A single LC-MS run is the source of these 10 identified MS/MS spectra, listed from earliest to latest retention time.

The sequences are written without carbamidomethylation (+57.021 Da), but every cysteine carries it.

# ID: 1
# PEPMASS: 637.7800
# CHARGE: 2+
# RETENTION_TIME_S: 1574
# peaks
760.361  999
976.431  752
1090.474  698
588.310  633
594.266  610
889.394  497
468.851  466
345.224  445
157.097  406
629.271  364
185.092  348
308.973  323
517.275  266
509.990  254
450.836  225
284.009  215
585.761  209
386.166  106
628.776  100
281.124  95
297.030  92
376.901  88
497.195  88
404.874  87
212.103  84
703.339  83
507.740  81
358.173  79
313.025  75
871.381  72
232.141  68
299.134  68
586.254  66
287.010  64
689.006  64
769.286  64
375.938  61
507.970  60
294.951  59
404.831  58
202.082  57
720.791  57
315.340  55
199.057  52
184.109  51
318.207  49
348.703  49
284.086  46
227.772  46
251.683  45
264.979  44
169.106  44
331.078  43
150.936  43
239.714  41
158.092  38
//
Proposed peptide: SPNSEGDAGDLGR
Estimated confidence: probable
Intensity explained: 71%
Cleavages seen: 10 of 12
Precursor neutral mass: 1273.545 Da
Annotation: y2 at 232.14, y3 at 345.22, y5 at 517.28, y6 at 588.31, y7 at 703.34, y8 at 760.36, y9 at 889.39, y10 at 976.43, y11 at 1090.47, y12²⁺ at 594.27, b2 at 185.09, b3 at 299.13, b4 at 386.17, y1-NH3 at 158.09, y9-H2O at 871.38, y12-NH3²⁺ at 585.76, b3-H2O at 281.12, b5-H2O at 497.20, a2 at 157.10, a4 at 358.17, p-H2O²⁺ at 628.78, p-NH3²⁺ at 629.27, PN-CO internal at 184.11, NS internal at 202.08, PN internal at 212.10

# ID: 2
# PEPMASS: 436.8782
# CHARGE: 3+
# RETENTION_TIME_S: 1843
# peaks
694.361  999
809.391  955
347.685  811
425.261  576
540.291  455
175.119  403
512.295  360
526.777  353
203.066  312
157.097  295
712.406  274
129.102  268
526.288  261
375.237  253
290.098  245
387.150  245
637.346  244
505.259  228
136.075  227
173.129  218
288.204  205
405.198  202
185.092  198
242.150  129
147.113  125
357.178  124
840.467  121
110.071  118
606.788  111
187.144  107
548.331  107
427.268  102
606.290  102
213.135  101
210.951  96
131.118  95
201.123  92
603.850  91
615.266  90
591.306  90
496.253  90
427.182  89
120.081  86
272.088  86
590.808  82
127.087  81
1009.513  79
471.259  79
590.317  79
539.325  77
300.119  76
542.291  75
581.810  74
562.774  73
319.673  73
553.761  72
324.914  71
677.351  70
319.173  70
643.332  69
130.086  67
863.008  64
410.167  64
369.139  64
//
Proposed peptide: PSN(deam)SIDGPDHLR
Estimated confidence: confident
Intensity explained: 64%
Cleavages seen: 11 of 11
Precursor neutral mass: 1307.613 Da
Annotation: y1 at 175.12, y2 at 288.20, y3 at 425.26, y3²⁺ at 213.14, y4 at 540.29, y5 at 637.35, y5²⁺ at 319.17, y6 at 694.36, y6²⁺ at 347.69, y7 at 809.39, y7²⁺ at 405.20, y9 at 1009.51, y9²⁺ at 505.26, y10²⁺ at 562.77, y11²⁺ at 606.29, b2 at 185.09, b3 at 300.12, b4 at 387.15, b6 at 615.27, y9-H2O²⁺ at 496.25, y10-H2O²⁺ at 553.76, b4-H2O at 369.14, a2 at 157.10, SI-CO internal at 173.13, SI internal at 201.12, SN(deam) internal at 203.07, SN(deam)S-H2O internal at 272.09, SN(deam)S internal at 290.10, imm. H at 110.07, y11²⁺ iso1 at 606.79

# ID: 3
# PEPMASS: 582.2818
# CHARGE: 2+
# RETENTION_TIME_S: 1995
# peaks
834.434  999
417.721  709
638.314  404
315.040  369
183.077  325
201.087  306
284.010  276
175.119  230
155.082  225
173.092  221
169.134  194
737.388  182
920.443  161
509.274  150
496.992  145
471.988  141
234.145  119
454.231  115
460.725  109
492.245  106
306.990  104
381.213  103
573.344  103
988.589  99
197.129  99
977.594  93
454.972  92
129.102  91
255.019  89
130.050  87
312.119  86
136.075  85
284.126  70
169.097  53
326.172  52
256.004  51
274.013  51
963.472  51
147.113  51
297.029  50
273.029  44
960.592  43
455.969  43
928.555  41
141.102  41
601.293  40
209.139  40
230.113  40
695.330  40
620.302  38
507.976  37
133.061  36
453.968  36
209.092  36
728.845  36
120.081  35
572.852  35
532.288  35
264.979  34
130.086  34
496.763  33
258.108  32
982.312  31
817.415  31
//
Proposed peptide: EAEPVEQFSK
Estimated confidence: confident
Intensity explained: 58%
Cleavages seen: 8 of 9
Precursor neutral mass: 1162.549 Da
Annotation: y1 at 147.11, y2 at 234.15, y3 at 381.21, y4 at 509.27, y5 at 638.31, y6 at 737.39, y7 at 834.43, y7²⁺ at 417.72, y8 at 963.47, b2 at 201.09, y1-H2O at 129.10, y1-NH3 at 130.09, y4-NH3 at 492.25, y5-H2O at 620.30, y7-NH3 at 817.42, b2-H2O at 183.08, b3-H2O at 312.12, a2 at 173.09, PV-CO internal at 169.13, PV internal at 197.13, EQ-CO internal at 230.11, EQ internal at 258.11, EPV internal at 326.17, PVEQ internal at 454.23, PVEQF internal at 601.29, imm. F at 120.08

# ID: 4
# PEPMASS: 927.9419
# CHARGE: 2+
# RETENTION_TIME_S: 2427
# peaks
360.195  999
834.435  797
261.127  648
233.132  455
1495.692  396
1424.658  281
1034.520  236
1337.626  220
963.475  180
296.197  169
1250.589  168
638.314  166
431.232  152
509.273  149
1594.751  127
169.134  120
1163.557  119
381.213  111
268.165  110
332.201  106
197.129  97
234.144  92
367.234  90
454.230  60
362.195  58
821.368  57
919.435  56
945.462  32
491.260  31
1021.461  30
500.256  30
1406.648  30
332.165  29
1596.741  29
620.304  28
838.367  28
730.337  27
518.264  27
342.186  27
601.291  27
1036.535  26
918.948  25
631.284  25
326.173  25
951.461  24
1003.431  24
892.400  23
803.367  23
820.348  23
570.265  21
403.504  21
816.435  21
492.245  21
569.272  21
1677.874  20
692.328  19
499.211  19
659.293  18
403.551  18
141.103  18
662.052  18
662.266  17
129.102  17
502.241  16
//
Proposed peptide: M(ox)LVASSSEAEPVEQFSK
Estimated confidence: confident
Intensity explained: 89%
Cleavages seen: 13 of 16
Precursor neutral mass: 1853.869 Da
Annotation: y2 at 234.14, y3 at 381.21, y4 at 509.27, y5 at 638.31, y7 at 834.44, y8 at 963.48, y9 at 1034.52, y10 at 1163.56, y11 at 1250.59, y12 at 1337.63, y13 at 1424.66, y14 at 1495.69, y15 at 1594.75, b2 at 261.13, b3 at 360.20, b4 at 431.23, b5 at 518.26, b7 at 692.33, b8 at 821.37, b9 at 892.40, y1-H2O at 129.10, y4-H2O at 491.26, y4-NH3 at 492.25, y5-H2O at 620.30, y8-H2O at 945.46, y13-H2O at 1406.65, b2-CH4SO at 197.13, b3-CH4SO at 296.20, b3-H2O at 342.19, b4-CH4SO at 367.23, b5-H2O at 500.26, b8-H2O at 803.37, b10-H2O at 1003.43, a2 at 233.13, a3 at 332.20, p-NH3²⁺ at 919.44, EPV internal at 326.17, PVEQ internal at 454.23

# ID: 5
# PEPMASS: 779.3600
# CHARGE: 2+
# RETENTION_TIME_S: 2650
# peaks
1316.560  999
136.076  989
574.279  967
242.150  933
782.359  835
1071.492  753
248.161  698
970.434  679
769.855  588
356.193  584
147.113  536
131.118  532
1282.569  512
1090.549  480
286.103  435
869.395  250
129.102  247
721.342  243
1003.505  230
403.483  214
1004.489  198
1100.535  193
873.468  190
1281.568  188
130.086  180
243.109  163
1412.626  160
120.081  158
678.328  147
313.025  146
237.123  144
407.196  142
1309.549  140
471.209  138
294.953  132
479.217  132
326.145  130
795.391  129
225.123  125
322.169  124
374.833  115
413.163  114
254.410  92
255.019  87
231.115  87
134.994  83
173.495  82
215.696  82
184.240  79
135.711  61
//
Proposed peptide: IQNMTTSPMFMEK
Estimated confidence: confident
Intensity explained: 45%
Cleavages seen: 9 of 12
Precursor neutral mass: 1556.705 Da
Annotation: y1 at 147.11, y3 at 407.20, y6 at 782.36, y7 at 869.40, y8 at 970.43, y9 at 1071.49, y11 at 1316.56, b2 at 242.15, b3 at 356.19, b11 at 1282.57, y1-H2O at 129.10, y1-NH3 at 130.09, b2-NH3 at 225.12, QN internal at 243.11, imm. F at 120.08

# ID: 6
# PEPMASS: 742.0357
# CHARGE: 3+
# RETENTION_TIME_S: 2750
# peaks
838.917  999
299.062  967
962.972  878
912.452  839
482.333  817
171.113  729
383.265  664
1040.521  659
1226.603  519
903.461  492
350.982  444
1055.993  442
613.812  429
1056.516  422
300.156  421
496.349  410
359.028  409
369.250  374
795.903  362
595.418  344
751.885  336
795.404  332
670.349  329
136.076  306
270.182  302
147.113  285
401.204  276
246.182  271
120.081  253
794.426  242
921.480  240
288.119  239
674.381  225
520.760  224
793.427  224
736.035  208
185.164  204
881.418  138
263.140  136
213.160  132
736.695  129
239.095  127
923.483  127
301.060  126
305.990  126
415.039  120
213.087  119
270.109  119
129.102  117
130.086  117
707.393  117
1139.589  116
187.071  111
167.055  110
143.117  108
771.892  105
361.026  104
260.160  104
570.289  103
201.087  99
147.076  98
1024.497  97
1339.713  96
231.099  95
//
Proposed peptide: LGETFSSYISVHNDSNQVVK
Estimated confidence: confident
Intensity explained: 58%
Cleavages seen: 15 of 19
Precursor neutral mass: 2223.085 Da
Annotation: y1 at 147.11, y2 at 246.18, y6 at 674.38, y8 at 903.46, y9 at 1040.52, y9²⁺ at 520.76, y10 at 1139.59, y10²⁺ at 570.29, y11 at 1226.60, y11²⁺ at 613.81, y12 at 1339.71, y12²⁺ at 670.35, y13²⁺ at 751.89, y14²⁺ at 795.40, y15²⁺ at 838.92, y16²⁺ at 912.45, y17²⁺ at 962.97, y19²⁺ at 1055.99, b2 at 171.11, b3 at 300.16, b4 at 401.20, y1-H2O at 129.10, y1-NH3 at 130.09, a2 at 143.12, p-H2O³⁺ at 736.04, GE internal at 187.07, ET-H2O internal at 213.09, ET internal at 231.10, GET-H2O internal at 270.11, GET internal at 288.12, imm. F at 120.08, imm. Y at 136.08, y14²⁺ iso1 at 795.90

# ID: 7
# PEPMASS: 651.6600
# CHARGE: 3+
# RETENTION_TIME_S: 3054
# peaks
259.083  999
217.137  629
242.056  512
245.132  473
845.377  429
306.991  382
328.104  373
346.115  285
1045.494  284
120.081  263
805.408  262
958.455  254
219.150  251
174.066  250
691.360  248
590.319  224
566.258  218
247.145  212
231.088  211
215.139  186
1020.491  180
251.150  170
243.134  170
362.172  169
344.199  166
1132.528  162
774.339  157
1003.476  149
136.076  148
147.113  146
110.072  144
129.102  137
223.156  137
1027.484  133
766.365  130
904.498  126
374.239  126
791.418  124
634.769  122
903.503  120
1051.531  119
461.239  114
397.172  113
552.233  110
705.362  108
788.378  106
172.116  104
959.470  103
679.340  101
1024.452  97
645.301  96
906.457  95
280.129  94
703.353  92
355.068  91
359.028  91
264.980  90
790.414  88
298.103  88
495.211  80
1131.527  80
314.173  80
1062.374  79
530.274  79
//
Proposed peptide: MLVFVDVENTNTSEAGVK
Estimated confidence: confident
Intensity explained: 31%
Cleavages seen: 10 of 17
Precursor neutral mass: 1951.958 Da
Annotation: y1 at 147.11, y4 at 374.24, y6 at 590.32, y7 at 691.36, y8 at 805.41, y9 at 906.46, y10 at 1020.49, b2 at 245.13, b3 at 344.20, b6 at 705.36, y1-H2O at 129.10, y8-NH3 at 788.38, y10-NH3 at 1003.48, b10-NH3 at 1131.53, a2 at 217.14, VDV internal at 314.17, FVD internal at 362.17, VFVD internal at 461.24, imm. F at 120.08

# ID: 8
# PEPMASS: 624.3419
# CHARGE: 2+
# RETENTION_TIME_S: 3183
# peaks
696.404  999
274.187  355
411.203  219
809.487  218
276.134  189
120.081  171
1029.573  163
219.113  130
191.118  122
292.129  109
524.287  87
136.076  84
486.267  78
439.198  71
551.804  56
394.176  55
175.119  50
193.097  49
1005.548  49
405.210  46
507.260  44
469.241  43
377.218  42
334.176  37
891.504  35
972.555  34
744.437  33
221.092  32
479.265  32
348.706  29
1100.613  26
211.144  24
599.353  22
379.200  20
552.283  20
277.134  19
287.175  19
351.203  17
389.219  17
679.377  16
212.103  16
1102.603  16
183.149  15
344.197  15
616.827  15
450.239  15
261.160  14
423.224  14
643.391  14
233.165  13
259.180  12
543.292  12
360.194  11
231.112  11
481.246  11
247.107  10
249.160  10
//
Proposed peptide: FAGYLPLPDVR
Estimated confidence: confident
Intensity explained: 84%
Cleavages seen: 9 of 10
Precursor neutral mass: 1246.669 Da
Annotation: y1 at 175.12, y2 at 274.19, y4 at 486.27, y5 at 599.35, y6 at 696.40, y6²⁺ at 348.71, y7 at 809.49, y8 at 972.56, y9 at 1029.57, y10 at 1100.61, b2 at 219.11, b3 at 276.13, b4 at 439.20, b5 at 552.28, y4-NH3 at 469.24, y6-NH3 at 679.38, a2 at 191.12, a4 at 411.20, a5 at 524.29, LP-CO internal at 183.15, GY-CO internal at 193.10, LP internal at 211.14, GY internal at 221.09, AGY internal at 292.13, GYL internal at 334.18, AGYL internal at 405.21, PLPD internal at 423.22, imm. F at 120.08, imm. Y at 136.08
Probably mixed in: FPNFTNQLLR, 2+, precursor 625.34. Ions: y5 at 643.39, y6 at 744.44, y7 at 891.50, y8 at 1005.55, y9 at 1102.60

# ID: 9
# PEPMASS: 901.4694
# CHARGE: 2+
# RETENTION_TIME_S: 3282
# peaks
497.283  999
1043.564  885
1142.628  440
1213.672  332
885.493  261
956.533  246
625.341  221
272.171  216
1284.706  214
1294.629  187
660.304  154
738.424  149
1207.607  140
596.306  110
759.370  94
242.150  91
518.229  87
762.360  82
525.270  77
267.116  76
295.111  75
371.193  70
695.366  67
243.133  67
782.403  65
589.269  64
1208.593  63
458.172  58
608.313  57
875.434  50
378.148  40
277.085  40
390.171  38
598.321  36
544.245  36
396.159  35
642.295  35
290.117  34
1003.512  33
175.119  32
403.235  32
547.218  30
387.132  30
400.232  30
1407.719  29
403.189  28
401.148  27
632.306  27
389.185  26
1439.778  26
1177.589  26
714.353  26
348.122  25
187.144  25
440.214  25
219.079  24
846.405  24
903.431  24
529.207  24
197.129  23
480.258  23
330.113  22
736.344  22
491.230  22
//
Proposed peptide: GALEM(ox)AAVSAFLQPGAPR
Estimated confidence: confident
Intensity explained: 79%
Cleavages seen: 14 of 17
Precursor neutral mass: 1800.924 Da
Annotation: y1 at 175.12, y2 at 272.17, y4 at 400.23, y5 at 497.28, y6 at 625.34, y7 at 738.42, y8 at 885.49, y9 at 956.53, y10 at 1043.56, y11 at 1142.63, y12 at 1213.67, y13 at 1284.71, b3 at 242.15, b4 at 371.19, b5 at 518.23, b6 at 589.27, b7 at 660.30, b8 at 759.37, b9 at 846.41, b12 at 1177.59, y5-NH3 at 480.26, y6-NH3 at 608.31, b6-CH4SO at 525.27, b7-CH4SO at 596.31, b7-H2O at 642.30, b9-CH4SO at 782.40, a7 at 632.31, M(ox)A internal at 219.08, LE internal at 243.13, EM(ox) internal at 277.09, M(ox)AA internal at 290.12, EM(ox)A-H2O internal at 330.11, EM(ox)A internal at 348.12, M(ox)AAV internal at 389.19, LEM(ox) internal at 390.17

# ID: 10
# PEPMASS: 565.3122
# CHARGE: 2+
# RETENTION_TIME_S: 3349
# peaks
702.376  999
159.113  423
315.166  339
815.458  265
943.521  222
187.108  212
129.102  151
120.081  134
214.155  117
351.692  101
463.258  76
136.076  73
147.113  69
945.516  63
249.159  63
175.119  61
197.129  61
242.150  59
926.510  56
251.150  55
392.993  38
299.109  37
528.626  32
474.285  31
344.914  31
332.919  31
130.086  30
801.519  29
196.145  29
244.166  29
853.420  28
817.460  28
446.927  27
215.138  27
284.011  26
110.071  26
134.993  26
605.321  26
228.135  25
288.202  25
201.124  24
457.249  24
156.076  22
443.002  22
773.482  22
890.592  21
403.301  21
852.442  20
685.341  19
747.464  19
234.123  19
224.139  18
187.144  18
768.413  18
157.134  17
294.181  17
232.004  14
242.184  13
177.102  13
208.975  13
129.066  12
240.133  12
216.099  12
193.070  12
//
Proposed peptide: SVQLPMWLR
Estimated confidence: confident
Intensity explained: 64%
Cleavages seen: 7 of 8
Precursor neutral mass: 1128.610 Da
Annotation: y1 at 175.12, y2 at 288.20, y3 at 474.29, y4 at 605.32, y5 at 702.38, y5²⁺ at 351.69, y6 at 815.46, y7 at 943.52, b2 at 187.11, b3 at 315.17, y5-NH3 at 685.34, a2 at 159.11, QL-CO internal at 214.16, VQ internal at 228.14, QL internal at 242.15

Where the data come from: Organism of origin: Homo sapiens. Frag. method: HCD.